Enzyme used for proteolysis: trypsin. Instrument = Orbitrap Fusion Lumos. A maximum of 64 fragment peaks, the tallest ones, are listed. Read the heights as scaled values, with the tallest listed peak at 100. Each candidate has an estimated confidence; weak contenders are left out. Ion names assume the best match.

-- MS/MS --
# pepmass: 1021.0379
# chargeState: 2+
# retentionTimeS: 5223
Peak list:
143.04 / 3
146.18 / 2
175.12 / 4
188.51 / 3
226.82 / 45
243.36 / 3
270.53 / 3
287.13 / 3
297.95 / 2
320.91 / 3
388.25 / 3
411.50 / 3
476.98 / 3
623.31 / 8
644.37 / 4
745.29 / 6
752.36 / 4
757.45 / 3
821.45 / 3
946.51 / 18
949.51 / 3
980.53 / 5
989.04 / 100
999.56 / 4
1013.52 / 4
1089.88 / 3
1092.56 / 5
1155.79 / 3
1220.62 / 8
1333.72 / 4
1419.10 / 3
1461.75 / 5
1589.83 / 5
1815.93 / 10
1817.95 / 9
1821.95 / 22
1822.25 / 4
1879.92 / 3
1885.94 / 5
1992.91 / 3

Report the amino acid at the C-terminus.
Arginine, i.e. R.

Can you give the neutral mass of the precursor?
Taking the proton mass 1.00728 off the m/z and then multiplying by 2 gives 2040.061 Da.

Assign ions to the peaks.
parent-CH4SO^2 at 989.04, y5 at 623.31, y10 at 1220.62, y13 at 1589.83, y9 at 1092.56, y11 at 1333.72, b6-CH4SO at 999.56, y6 at 752.36, b3-CH4SO at 644.37, y1 at 175.12, b4-CH4SO at 757.45, y2-NH3 at 287.13, b4 at 821.45, b5 at 949.51

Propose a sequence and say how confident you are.
[+304.2071]-M[+15.9949]QQLQNIIETAFER - firm, 99%